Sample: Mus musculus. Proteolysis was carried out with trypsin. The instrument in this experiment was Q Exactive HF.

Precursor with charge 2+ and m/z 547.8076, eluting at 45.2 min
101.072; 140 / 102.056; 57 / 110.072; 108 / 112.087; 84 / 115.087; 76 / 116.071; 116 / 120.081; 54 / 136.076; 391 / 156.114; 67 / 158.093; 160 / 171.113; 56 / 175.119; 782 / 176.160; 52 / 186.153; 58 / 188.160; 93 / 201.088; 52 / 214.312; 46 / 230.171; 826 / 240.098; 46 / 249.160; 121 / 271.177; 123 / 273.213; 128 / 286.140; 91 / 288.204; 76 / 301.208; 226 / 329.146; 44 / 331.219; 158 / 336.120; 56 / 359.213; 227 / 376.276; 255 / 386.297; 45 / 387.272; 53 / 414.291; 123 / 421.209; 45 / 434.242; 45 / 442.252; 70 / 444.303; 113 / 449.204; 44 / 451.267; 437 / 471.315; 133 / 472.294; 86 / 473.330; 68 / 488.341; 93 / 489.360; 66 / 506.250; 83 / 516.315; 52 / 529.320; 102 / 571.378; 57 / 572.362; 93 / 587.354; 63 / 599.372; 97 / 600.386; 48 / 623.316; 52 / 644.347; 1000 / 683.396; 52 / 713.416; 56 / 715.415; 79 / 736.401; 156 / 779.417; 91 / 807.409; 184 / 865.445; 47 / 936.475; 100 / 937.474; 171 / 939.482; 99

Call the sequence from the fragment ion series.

The neutral mass of the precursor (m/z 547.8076, 2+) is 1093.601 Da.

y series, C-terminal end first, starting from the mass of water plus a proton (19.018):
y1 175.119: +156.101 = R
y2 288.204: +113.085 = L/I
y3 451.267: +163.063 = Y
y5 623.316: +172.049 = possibly D + G
y6 736.401: +113.085 = L/I
Subtract the last y ion from the whole peptide (MH+): 358.21 = E with the terminal +229.16

In the b series, reading runs from the N-terminus and begins at a proton (1.007):
b1 359.213: +358.206 = E with the terminal +229.16
b2 472.294: +113.081 = L/I
b3 529.320: +57.026 = G
b4 644.347: +115.027 = D
b5 807.409: +163.062 = Y
Spacing between the final b ion and MH+ minus water: 269.19 = possibly L/I + R

The spectrum matches [TMT6plex]-EIGDYIR, whose calculated mass is 1093.597 Da. The steps do not tell L from I, so the letters chosen there are not shown by the ladders.

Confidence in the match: high
Assigned peaks: immonium E (102.056), immonium R-NH3 (112.087), immonium Y (136.076), y1-NH3+ (158.093), internal IG (171.113), y1+ (175.119), intact tag (230.171), y2-NH3+ (271.177), internal IGD (286.140), y2+ (288.204), a1+ (331.219), internal GDY (336.120), b1+ (359.213), y3-NH3+ (434.242), a2+ (444.303), internal IGDY (449.204), y3+ (451.267), b2+ (472.294), b3+ (529.320), y5+ (623.316), b4+ (644.347), y6+ (736.401), a5+ (779.417), b5+ (807.409)